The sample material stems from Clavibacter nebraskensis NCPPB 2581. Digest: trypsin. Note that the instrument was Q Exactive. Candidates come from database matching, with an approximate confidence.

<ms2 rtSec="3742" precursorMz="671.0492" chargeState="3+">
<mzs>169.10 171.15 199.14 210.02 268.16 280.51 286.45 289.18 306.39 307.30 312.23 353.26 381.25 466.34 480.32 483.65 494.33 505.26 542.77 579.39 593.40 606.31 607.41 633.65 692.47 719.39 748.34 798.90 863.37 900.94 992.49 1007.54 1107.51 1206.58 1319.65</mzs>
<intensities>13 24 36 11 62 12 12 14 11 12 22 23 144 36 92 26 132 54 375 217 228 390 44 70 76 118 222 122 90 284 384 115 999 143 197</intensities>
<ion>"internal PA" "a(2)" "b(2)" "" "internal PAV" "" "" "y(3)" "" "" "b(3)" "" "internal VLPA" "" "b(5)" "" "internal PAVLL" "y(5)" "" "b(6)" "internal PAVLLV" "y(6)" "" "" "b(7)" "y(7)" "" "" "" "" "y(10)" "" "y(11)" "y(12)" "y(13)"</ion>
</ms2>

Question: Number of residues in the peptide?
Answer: Its length is 20 residues.

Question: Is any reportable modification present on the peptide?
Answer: Modifications to report: none.

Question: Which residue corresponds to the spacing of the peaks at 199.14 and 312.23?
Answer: Between the peaks lies a gap of 113.09, matching leucine or isoleucine (L/I), for which the residue mass is 113.08.

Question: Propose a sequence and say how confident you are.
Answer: VVLPAVLLVDGDTITTDAAK
Estimated confidence: 99%
Alternative assignments: none

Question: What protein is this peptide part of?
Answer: Large ribosomal subunit protein bL21 (rplU, A0AAI8ZI95), residues 34 to 53.

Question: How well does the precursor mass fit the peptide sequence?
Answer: Referenced to the computed m/z of 671.0489, the error is +0.4 ppm.

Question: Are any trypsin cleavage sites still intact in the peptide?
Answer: No site was missed.

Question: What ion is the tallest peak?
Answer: m/z 1107.51 is due to y(11), that is, the last 11 residues (DGDTITTDAAK), charge 1+.